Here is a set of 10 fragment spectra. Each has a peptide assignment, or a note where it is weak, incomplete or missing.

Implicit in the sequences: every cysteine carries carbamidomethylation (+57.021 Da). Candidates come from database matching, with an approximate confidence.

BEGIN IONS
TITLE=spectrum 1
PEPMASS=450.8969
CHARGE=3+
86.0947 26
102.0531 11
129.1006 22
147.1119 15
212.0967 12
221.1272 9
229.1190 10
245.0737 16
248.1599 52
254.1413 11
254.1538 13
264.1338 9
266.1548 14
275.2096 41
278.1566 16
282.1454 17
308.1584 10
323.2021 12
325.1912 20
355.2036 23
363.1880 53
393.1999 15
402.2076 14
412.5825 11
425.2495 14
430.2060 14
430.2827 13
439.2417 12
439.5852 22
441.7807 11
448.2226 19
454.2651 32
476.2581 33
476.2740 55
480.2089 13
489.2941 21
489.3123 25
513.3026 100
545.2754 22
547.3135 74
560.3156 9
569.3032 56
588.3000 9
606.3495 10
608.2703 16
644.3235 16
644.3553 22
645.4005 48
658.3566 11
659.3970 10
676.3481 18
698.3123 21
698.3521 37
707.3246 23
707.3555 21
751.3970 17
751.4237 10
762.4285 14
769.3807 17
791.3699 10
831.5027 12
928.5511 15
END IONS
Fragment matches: y1 147.1119, b5-H2O²⁺ 264.1338, y2 278.1566, b4-H2O 430.2060, b4 448.2226, y4 480.2089, b5 545.2754, y5 608.2703
Top candidate: KFGDPVVQSDMK
Certainty: 75%
Competing matches: none
Observed mass: 1349.669 Da

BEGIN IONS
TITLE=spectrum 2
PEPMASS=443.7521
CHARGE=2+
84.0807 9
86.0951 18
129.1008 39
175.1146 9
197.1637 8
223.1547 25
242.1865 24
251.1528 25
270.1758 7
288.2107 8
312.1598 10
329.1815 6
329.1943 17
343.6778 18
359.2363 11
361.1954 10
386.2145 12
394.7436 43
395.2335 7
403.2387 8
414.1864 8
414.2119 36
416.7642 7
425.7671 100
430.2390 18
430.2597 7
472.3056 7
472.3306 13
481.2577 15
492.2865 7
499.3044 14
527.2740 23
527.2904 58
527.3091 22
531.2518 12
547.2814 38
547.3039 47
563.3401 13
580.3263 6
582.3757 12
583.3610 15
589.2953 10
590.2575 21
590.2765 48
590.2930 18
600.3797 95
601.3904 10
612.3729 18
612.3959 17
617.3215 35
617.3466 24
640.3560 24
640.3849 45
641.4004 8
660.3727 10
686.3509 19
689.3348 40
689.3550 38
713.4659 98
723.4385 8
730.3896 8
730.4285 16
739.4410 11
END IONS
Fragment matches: none made
Top candidate: no reliable match
Observed mass: 885.490 Da

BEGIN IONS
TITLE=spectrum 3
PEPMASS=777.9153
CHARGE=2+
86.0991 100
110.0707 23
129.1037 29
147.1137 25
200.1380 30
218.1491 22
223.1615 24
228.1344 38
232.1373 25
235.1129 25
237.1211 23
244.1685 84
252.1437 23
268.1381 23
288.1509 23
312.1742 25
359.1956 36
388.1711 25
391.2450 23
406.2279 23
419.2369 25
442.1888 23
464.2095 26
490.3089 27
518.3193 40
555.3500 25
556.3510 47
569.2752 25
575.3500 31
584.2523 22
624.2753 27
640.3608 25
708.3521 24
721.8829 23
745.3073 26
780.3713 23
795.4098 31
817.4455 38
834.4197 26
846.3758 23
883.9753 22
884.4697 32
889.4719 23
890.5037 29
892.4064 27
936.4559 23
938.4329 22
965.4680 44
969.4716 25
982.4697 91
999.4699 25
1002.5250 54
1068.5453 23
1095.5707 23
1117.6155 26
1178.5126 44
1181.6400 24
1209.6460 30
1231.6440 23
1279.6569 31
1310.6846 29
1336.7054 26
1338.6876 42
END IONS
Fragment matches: immonium L/I 86.0991, y1 147.1137, y2-H2O 200.1380, y2 218.1491, b2 268.1381, y5-H2O 555.3500, b8 982.4697, b9 1095.5707
Top candidate: [Gln->pyro-Glu]-QRWENIATILEAK
Certainty: 30%
Competing matches: none
Observed mass: 1553.816 Da

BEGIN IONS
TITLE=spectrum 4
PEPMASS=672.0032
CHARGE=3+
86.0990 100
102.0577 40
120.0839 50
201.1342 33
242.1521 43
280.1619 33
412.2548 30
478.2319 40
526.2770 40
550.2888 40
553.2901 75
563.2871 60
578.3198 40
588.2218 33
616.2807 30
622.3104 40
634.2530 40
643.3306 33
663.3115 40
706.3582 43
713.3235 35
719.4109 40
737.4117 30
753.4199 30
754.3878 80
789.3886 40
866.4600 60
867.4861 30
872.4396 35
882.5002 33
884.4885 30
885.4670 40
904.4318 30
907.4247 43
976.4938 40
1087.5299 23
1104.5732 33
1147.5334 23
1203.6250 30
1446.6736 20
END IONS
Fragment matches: none made
Top candidate: no peptide assigned
Observed mass: 2012.988 Da

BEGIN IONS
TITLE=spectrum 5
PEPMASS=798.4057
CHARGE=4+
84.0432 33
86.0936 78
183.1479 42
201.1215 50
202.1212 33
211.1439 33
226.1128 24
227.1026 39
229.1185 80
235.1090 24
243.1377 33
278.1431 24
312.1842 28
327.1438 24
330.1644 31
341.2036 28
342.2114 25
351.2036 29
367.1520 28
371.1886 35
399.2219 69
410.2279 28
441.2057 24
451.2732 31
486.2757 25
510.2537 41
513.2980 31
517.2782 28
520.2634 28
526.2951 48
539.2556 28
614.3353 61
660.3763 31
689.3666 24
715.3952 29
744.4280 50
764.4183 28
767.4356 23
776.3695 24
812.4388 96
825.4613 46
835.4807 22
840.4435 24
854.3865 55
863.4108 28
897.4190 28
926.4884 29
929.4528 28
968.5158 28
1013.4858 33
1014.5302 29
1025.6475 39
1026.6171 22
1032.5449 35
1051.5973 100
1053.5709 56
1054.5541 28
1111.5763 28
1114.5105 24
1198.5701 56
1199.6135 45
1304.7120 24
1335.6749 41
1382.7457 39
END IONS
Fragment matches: immonium E-H2O 84.0432, immonium L/I 86.0936, a2 201.1215, b2 229.1185, b3 330.1644, y4 517.2782, y16²⁺ 968.5158, y17²⁺ 1032.5449
Top candidate: VETDTIGAGEGPQQAVPWSAWVTRHGWVR
Certainty: 50%
Competing matches: none
Observed mass: 3189.594 Da

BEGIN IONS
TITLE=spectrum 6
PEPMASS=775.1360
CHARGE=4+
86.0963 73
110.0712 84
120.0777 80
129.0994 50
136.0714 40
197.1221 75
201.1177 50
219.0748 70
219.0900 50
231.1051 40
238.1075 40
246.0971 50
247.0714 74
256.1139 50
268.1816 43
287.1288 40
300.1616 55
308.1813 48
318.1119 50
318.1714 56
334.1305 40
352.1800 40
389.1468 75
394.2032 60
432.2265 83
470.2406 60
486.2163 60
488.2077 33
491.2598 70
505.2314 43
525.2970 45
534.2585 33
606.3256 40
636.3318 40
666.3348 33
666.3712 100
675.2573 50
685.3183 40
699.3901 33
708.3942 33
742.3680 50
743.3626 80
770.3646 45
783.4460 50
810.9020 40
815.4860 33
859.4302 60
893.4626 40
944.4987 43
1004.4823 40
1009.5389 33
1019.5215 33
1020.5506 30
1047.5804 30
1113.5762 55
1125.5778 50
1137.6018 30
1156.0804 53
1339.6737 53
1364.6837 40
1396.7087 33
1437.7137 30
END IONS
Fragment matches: none made
Top candidate: not identified
Observed mass: 3096.515 Da

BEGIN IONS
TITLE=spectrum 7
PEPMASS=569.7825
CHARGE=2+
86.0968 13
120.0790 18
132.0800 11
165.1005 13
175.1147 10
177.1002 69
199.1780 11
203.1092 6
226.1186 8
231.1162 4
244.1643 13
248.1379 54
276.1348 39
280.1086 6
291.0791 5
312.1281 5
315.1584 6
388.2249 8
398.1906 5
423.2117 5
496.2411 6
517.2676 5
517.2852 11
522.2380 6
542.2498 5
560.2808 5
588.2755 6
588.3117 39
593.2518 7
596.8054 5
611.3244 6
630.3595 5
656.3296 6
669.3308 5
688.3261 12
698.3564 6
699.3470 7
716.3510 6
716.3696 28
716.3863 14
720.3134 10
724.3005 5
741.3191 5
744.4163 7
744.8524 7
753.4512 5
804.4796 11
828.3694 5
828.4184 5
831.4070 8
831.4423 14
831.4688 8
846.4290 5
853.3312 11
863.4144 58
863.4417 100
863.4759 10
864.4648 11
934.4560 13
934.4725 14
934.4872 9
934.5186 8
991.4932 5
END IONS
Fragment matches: none made
Top candidate: no reliable match
Observed mass: 1137.550 Da

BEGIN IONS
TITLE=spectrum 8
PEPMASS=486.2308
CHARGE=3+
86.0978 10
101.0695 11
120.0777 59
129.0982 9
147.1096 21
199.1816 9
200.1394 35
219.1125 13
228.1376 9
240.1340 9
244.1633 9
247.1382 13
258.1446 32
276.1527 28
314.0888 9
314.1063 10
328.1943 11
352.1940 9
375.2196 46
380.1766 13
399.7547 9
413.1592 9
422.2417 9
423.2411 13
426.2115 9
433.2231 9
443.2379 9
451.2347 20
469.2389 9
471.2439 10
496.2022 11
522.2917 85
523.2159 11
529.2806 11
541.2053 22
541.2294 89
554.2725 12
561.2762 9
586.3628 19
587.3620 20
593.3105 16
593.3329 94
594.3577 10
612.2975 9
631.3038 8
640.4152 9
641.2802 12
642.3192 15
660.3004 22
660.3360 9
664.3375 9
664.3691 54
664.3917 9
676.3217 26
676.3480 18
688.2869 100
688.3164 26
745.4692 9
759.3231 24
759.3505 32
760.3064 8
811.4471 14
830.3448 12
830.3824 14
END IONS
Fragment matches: none made
Top candidate: not identified
Observed mass: 1455.671 Da

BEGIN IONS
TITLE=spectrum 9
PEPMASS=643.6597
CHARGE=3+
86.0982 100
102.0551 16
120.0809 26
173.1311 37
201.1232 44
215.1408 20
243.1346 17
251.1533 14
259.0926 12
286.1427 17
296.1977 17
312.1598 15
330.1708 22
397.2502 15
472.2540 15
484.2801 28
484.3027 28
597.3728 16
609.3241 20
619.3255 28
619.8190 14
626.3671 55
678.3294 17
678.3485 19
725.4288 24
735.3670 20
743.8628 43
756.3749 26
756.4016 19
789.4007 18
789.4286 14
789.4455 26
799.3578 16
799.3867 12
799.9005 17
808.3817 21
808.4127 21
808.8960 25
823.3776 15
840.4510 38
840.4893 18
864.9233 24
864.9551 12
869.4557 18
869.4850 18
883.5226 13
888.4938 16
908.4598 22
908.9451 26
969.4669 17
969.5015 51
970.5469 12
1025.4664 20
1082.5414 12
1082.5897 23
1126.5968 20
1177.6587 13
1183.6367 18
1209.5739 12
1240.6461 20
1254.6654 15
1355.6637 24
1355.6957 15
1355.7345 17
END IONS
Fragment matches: none made
Top candidate: no confident match
Observed mass: 1927.957 Da

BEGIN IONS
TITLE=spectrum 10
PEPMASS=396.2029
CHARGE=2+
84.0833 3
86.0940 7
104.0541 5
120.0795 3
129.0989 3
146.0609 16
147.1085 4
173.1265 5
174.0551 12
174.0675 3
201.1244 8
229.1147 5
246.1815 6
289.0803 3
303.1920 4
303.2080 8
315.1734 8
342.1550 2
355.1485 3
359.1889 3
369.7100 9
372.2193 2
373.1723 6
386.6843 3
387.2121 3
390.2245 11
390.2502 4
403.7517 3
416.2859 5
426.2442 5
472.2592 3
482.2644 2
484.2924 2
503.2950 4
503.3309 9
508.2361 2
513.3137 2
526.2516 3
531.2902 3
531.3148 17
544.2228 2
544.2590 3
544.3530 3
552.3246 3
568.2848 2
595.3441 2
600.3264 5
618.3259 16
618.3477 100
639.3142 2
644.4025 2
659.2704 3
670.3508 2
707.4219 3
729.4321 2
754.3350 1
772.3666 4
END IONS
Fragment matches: none made
Top candidate: unknown
Observed mass: 790.391 Da

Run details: The sample analysed here came from Homo sapiens. The proteins were cleaved with trypsin. Which instrument? TripleTOF 5600.